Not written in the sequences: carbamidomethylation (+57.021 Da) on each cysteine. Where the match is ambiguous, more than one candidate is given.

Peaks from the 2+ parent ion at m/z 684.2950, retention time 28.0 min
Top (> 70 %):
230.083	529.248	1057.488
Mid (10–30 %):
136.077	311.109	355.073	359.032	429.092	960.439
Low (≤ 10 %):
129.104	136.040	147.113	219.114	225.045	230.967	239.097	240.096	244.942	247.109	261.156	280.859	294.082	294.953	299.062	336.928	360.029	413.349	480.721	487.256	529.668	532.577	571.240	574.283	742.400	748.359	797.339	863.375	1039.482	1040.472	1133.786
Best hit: YM(ox)PPDSSSPENK (firm, 99%)
PTMs: oxidation on M2; Calculated monoisotopic mass: 1366.5711 Da; Mass error: +3.2 ppm; Explained intensity: 62%; Cleavages seen: 8 of 11; Protein: Interleukin-1 receptor-associated kinase 4 (IRAK4, Q9NWZ3); Location: 145-156; Species: Homo sapiens; Residues whose order the peaks leave open: Y1-M2, P9-E10
Marked peaks:
* 529.25 = y10++
* 1057.49 = y10
* 311.11 = b2
* 136.08 = imm. Y
* 960.44 = y9
* 480.72 = y9++
* 863.38 = y8
* 1040.47 = y10-NH3
* 748.36 = y7
* 571.24 = int. PPDSSS
* 1039.48 = y10-H2O
* 261.16 = y2
* 574.28 = y5
* 129.10 = y1-H2O
* 487.26 = y4
* 247.11 = b2-CH4SO
* 147.11 = y1

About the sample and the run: This sample is of Homo sapiens origin. The experiment used HCD for fragmentation.